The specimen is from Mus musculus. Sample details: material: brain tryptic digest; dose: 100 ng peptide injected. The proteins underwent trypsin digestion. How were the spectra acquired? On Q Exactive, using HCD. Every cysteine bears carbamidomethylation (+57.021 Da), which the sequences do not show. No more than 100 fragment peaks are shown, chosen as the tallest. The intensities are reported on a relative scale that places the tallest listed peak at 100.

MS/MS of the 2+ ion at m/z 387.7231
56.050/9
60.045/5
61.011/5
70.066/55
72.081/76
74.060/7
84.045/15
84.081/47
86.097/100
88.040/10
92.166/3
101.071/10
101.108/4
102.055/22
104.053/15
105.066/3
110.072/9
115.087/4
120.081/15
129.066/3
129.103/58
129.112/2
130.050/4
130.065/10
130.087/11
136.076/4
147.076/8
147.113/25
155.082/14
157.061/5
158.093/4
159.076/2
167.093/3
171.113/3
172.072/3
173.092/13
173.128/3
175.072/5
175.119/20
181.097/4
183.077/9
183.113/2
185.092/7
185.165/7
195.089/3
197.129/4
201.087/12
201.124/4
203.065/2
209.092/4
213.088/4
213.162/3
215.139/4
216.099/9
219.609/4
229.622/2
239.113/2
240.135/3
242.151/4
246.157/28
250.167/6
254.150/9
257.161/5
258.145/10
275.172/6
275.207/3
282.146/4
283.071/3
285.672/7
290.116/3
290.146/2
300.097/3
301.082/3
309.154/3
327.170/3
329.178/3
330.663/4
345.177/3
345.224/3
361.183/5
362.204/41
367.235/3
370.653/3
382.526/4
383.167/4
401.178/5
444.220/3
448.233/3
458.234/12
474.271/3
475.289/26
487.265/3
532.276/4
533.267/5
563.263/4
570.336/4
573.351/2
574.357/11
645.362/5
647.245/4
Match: EAVISQK [65%]; or EAVLSQK [30%]
Observed mass: 773.432 Da
Ions assigned for the first candidate: 60.045 = immonium S | 72.081 = immonium V | 84.045 = immonium E-H2O | 84.081 = immonium K-NH3 | 86.097 = immonium L/I | 101.071 = immonium Q | 101.108 = immonium K | 102.055 = a1+ | 129.103 = y1-H2O+ | 130.087 = y1-NH3+ | 147.113 = y1+ | 173.092 = a2+ | 183.077 = b2-H2O+ | 201.087 = b2+ | 257.161 = y2-H2O+ | 258.145 = y2-NH3+ | 275.172 = y2+ | 282.146 = b3-H2O+ | 345.177 = y3-NH3+ | 362.204 = y3+ | 475.289 = y4+ | 574.357 = y5+